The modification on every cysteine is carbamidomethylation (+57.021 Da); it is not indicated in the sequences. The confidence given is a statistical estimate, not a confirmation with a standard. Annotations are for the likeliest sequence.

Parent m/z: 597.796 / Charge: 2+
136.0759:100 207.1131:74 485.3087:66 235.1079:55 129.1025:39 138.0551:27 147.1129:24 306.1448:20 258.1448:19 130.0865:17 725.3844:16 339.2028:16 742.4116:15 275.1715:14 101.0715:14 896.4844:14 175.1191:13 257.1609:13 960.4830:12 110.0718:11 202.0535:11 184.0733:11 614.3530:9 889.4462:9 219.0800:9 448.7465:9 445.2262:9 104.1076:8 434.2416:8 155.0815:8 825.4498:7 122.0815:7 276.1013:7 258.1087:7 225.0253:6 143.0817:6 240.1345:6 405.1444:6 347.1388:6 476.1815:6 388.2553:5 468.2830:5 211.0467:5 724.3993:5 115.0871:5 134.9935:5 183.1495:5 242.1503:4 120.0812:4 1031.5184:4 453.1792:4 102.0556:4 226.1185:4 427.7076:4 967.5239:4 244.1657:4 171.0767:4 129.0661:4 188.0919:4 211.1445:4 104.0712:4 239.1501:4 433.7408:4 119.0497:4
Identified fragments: 147.1129 is y1; 275.1715 is y2; 388.2553 is y3; 485.3087 is y4; 614.3530 is y5; 742.4116 is y6; 889.4462 is y7; 445.2262 is y7++; 960.4830 is y8; 1031.5184 is y9; 235.1079 is b2; 306.1448 is b3; 453.1792 is b4; 129.1025 is y1-H2O; 130.0865 is y1-NH3; 257.1609 is y2-H2O; 258.1448 is y2-NH3; 468.2830 is y4-NH3; 724.3993 is y6-H2O; 725.3844 is y6-NH3; 825.4498 is y7-CH4SO; 896.4844 is y8-CH4SO; 967.5239 is y9-CH4SO; 207.1131 is a2; 115.0871 is int(AA-CO); 143.0817 is int(AA); 183.1495 is int(PL-CO); 211.1445 is int(PL); 219.0800 is int(AM[Oxidation]); 242.1503 is int(LQ); 258.1087 is int(QE); 276.1013 is int(M[Oxidation]Q); 339.2028 is int(PLQ); 347.1388 is int(AM[Oxidation]Q); 405.1444 is int(M[Oxidation]QE); 476.1815 is int(AM[Oxidation]QE); 101.0715 is Imm-Q; 102.0556 is Imm-E; 136.0759 is Imm-Y
First choice: YAAM[Oxidation]QEPLQK, probability 99%
Calculated monoisotopic mass: 1193.5751 Da
Share of listed intensity explained: 79%
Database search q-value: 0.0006
Protein match: Spectrin alpha chain (A0A1I8HD84)
Residues: 773-782
Organism: Macrostomum lignano
Measured neutral mass: 1193.577 Da
Order not fixed by the main ion series: none

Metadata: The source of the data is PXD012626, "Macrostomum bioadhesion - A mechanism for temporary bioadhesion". The sample under study is from Macrostomum lignano. Sample details: strain: DV1. Enzyme used for proteolysis: trypsin. Precursors were fragmented using HCD; instrument: Q Exactive.